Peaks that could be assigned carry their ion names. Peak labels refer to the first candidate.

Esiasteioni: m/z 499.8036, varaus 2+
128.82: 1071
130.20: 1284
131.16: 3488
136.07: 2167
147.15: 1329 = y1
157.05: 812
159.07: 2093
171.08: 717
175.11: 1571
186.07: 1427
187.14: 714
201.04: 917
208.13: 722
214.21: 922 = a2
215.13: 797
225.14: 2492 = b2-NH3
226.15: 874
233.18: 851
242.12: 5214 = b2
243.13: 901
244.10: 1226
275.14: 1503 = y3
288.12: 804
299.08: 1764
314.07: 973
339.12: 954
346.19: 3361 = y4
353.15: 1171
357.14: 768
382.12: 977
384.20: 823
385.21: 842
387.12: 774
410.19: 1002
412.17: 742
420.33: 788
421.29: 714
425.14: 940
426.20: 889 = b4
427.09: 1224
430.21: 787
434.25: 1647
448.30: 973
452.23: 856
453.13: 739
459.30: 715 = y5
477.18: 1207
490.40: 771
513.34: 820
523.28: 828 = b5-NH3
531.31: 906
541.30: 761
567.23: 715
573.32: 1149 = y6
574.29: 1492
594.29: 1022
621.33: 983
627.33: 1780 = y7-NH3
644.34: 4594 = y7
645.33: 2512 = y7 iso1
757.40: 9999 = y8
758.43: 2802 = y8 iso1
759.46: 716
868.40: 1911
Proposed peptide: LQIANLAGAK
How sure: very strong, 99%
Mods: none | Precursor mass error: +0.6 ppm | Intensity explained: 43% | Protein: Pentapeptide repeat (Tery_1987, Q113T6) | Protein's organism: Trichodesmium erythraeum | Order taken from the database: L1-Q2, G8-A9

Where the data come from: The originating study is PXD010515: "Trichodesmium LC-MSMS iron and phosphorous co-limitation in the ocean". The sample analysed here came from Trichodesmium erythraeum IMS101. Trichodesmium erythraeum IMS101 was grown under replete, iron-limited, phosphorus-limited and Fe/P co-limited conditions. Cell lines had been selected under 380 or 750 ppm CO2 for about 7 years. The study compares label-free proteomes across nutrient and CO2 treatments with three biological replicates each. Conditions of this sample: strain: IMS101. Proteolysis was carried out with trypsin. The measurements were made on Orbitrap Fusion. Fragment masses are of low resolution, good to about 0.5 m/z.